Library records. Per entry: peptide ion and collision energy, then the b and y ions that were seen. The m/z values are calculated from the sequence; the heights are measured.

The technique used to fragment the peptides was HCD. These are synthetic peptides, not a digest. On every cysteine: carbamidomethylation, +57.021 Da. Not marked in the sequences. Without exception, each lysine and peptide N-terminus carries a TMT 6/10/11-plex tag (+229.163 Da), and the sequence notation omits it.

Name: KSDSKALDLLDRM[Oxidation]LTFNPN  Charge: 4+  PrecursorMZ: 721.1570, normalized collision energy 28
133.061   2 (y1+),
230.114   73 (y2+),
344.156   5 (y3+),
395.247   3 (b3++),
511.647   9 (b8+++),
625.378   3 (b11+++),
677.412   2 (b12+++),
764.118   5 (b14+++),
766.966   3 (b8++),
797.801   6 (b15+++),
846.824   14 (b16+++),
884.838   100 (b17+++)

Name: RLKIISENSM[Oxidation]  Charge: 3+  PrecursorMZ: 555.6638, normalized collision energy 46
166.053   100 (y1+),
193.639   11 (b1++),
253.085   35 (y2+),
386.271   33 (b1+),
428.810   34 (b3++),
485.352   51 (b4++),
499.355   30 (b2+),
541.894   42 (b5++),
585.410   50 (b6++),
649.932   56 (b7++),
706.953   44 (b8++),
750.469   7 (b9++),
856.613   5 (b3+),
969.697   8 (b4+)

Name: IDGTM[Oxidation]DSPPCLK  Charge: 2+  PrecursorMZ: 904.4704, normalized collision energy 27
343.254   21 (b1+),
376.276   21 (y1+),
458.281   69 (b2+),
489.360   6 (y2+),
515.303   5 (b3+),
616.350   7 (b4+),
746.443   11 (y4+),
763.386   4 (b5+),
843.496   54 (y5+),
878.413   74 (b6+),
930.528   100 (y6+),
965.445   27 (b7+),
1045.555   5 (y7+),
1192.590   2 (y8+),
1350.660   22 (y10+),
1465.686   7 (y11+)

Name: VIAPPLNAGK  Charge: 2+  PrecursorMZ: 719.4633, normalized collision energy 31
329.239   35 (b1+),
376.276   3 (y1+),
433.297   6 (y2+),
442.323   40 (b2+),
463.287   35 (y7++),
498.806   2 (y8++),
504.334   5 (y3+),
513.360   83 (b3+),
610.413   3 (b4+),
618.377   6 (y4+),
731.461   3 (y5+),
820.549   2 (b6+),
828.514   13 (y6+),
925.567   100 (y7+),
934.592   2 (b7+),
996.604   27 (y8+),
1005.629   3 (b8+),
1109.688   26 (y9+)

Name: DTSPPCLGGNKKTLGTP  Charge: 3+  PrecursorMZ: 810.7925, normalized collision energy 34
116.071   11 (y1+),
345.197   53 (b1+),
446.245   37 (b2+),
533.277   100 (b3+),
601.897   11 (y7++),
658.919   5 (y8++),
687.429   8 (y9++),
715.940   21 (y10++),
793.424   21 (b11++),
845.529   11 (y6+),
887.413   16 (b6+),
901.024   21 (y13++),
949.550   95 (y14++),
972.053   11 (b12++),
993.066   21 (y15++),
1043.590   21 (y16++),
1430.873   8 (y10+)

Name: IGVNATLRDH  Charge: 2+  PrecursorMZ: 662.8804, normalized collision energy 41
156.077   100 (y1+),
271.104   33 (y2+),
343.254   45 (b1+),
400.276   45 (b2+),
427.205   5 (y3+),
499.344   31 (b3+),
527.832   26 (b8++),
540.289   8 (y4+),
585.346   27 (b9++),
613.387   56 (b4+),
684.424   42 (b5+),
785.472   38 (b6+),
826.417   7 (y7+),
898.556   11 (b7+),
925.485   4 (y8+),
982.506   26 (y9+)

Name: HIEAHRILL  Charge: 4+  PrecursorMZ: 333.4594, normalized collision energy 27
132.102   12 (y1+),
184.118   9 (b1++),
240.660   2 (b2++),
245.186   3 (y2+),
273.155   1 (b5+++),
305.182   16 (b3++),
325.189   100 (b6+++),
326.219   1 (y5++),
340.700   3 (b4++),
361.737   1 (y6++),
362.884   22 (b7+++),
367.229   41 (b1+),
400.579   9 (b8+++),
409.230   2 (b5++),
426.259   2 (y7++),
480.313   6 (b2+),
487.280   34 (b6++),
514.371   3 (y4+),
543.822   8 (b7++),
609.356   4 (b3+),
651.430   1 (y5+),
680.393   3 (b4+),
722.467   2 (y6+)